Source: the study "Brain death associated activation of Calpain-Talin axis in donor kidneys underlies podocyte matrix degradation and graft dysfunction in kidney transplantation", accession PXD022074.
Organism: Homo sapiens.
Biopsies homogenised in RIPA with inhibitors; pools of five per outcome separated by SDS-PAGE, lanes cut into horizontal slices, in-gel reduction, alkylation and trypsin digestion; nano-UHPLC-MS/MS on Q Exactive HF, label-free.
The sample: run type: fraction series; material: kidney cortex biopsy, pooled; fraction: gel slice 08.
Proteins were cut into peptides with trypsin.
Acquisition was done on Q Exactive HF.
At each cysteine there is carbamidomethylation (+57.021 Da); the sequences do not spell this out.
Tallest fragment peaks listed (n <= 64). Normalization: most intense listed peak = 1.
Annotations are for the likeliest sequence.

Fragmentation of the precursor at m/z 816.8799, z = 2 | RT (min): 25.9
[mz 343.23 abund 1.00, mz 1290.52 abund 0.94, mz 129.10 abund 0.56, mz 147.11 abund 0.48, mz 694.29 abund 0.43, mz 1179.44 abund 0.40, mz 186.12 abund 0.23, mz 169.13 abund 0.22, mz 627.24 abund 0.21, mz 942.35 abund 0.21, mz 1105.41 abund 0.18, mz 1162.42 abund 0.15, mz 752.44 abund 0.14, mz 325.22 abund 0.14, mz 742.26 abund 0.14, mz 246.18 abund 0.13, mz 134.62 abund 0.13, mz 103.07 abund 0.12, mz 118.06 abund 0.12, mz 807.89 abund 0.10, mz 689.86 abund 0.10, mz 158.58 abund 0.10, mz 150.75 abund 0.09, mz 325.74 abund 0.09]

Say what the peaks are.
147.11 -> y1 +K, 246.18 -> y2 +V, 343.23 -> y3 +P, 627.24 -> b5, 742.26 -> b6 +D, 942.35 -> b8 +EA, 1105.41 -> b9 +Y, 1162.42 -> b10 +G, 1290.52 -> b11 +K, 694.29 -> b12 2+ +P, 129.10 -> y1-H2O, 325.22 -> y3-H2O, 186.12 -> int. GK

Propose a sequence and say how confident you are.
[Gln->pyro-Glu]-QRDEDDEAYGKPVK
Match confidence: 0.99

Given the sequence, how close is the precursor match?
Referenced to the computed m/z of 816.8786, the error is +1.5 ppm.

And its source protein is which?
Choline transporter-like protein 4 (SLC44A4, Q53GD3), residues 5 to 18.

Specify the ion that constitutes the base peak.
The ion observed at m/z 343.23 is y3. It represents the last 3 residues (PVK), charge 1+.

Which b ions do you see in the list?
b5, b6, b8, b9, b10, b11 and b12.